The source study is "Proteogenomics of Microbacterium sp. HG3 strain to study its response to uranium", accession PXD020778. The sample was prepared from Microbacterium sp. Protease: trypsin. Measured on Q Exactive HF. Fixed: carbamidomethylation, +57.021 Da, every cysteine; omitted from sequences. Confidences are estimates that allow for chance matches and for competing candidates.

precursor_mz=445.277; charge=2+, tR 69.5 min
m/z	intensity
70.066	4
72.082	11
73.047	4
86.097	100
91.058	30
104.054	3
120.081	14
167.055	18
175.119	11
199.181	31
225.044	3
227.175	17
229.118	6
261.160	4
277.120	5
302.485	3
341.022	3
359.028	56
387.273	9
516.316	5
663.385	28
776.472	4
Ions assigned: 175.119: y(1) +R, 387.273: y(3) +VI, 516.316: y(4) +E, 663.385: y(5) +F, 776.472: y(6) +L, 227.175: b(2) +IL, 199.181: a(2), 229.118: int(EV), 261.160: int(LF), 277.120: int(FE), 72.082: immonium V, 86.097: immonium L/I, 120.081: immonium F
Proposed sequence: ILFEVIR
Posterior probability: 99%
Not ruled out: none found
Modified residues: none; Molecular formula: C43H72N10O10; Theoretical neutral mass: 888.5433 Da; Matched intensity: 66%; Measured neutral mass: 888.539 Da